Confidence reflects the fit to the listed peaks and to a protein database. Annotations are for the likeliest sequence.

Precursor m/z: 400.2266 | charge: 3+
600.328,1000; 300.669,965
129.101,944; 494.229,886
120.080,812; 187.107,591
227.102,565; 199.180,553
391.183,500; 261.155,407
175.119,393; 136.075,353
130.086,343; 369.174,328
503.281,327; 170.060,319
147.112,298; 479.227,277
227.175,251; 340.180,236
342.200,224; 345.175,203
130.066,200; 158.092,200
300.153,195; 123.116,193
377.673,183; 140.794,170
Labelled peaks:
  147.11 y_1 +K
  261.16 y_2 +N
  503.28 y_4 +EL
  600.33 y_5 +P
  300.67 y_5^2
  227.18 b_2 +LI
  342.20 b_3 +D
  129.10 y_1-18
  130.09 y_1-17
  199.18 a_2
  300.15 internal IDA
Ranking:
- LIDASVPELNK | very strong, 99%
Modified residues: none; Monoisotopic mass: 1197.6605 Da; Explained intensity: 46%; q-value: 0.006; Protein match: Malate dehydrogenase, mitochondrial (mdh-2, O02640); Residues: 319-329; Organism: Caenorhabditis elegans; Measured neutral mass: 1197.658 Da; Order not fixed by the main ion series: A4-V6, E8-L9

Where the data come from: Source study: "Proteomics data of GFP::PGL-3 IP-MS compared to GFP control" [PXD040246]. The analysed material came from Caenorhabditis elegans. Sample conditions: material: embryos; treatment: heat stress (26 °C); extract: GFP-Trap immunoprecipitation. Protein digestion was performed with trypsin. Run on Orbitrap Exploris 480, fragmented with HCD.